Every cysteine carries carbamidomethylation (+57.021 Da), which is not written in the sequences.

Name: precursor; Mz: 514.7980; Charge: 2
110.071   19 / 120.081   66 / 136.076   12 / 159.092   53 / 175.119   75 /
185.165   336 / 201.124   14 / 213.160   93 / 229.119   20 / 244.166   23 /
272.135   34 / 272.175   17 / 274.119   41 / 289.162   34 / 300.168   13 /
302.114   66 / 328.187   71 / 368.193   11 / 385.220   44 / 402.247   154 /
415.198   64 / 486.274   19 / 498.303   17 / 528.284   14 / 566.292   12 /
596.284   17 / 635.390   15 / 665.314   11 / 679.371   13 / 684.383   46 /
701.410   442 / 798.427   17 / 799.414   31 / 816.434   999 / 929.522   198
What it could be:
  VLDWILNR, very strong, 98%
Theoretical neutral mass: 1027.5815 Da
Intensity explained: 92%
Backbone bonds with an ion: 6 of 7
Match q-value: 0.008
Residues the ladder does not order: W4-I5
Explained peaks:
110.071   19 = ? / 120.081   66 = ? / 136.076   12 = ? / 159.092   53 = imm(W) / 175.119   75 = y1 /
185.165   336 = a2 / 201.124   14 = LD-CO internal / 213.160   93 = b2 / 229.119   20 = LD internal / 244.166   23 = ? /
272.135   34 = y2-NH3 / 272.175   17 = ? / 274.119   41 = DW-CO internal / 289.162   34 = y2 / 300.168   13 = ? /
302.114   66 = DW internal / 328.187   71 = b3 / 368.193   11 = ? / 385.220   44 = y3-NH3 / 402.247   154 = y3 /
415.198   64 = LDW internal / 486.274   19 = ? / 498.303   17 = y4-NH3 / 528.284   14 = LDWI internal / 566.292   12 = ? /
596.284   17 = ? / 635.390   15 = ? / 665.314   11 = ? / 679.371   13 = ? / 684.383   46 = y5-NH3 /
701.410   442 = y5 / 798.427   17 = y6-H2O / 799.414   31 = y6-NH3 / 816.434   999 = y6 / 929.522   198 = y7

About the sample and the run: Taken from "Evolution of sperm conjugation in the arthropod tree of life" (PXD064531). Experimental condition: organism: Cuerna striata; material: spermatostyles (pooled from several males); extract: SDS-PAGE gel slice, in-gel tryptic digest; fraction: gel slice 2. The protease used was trypsin. The instrument used was Orbitrap Fusion Lumos.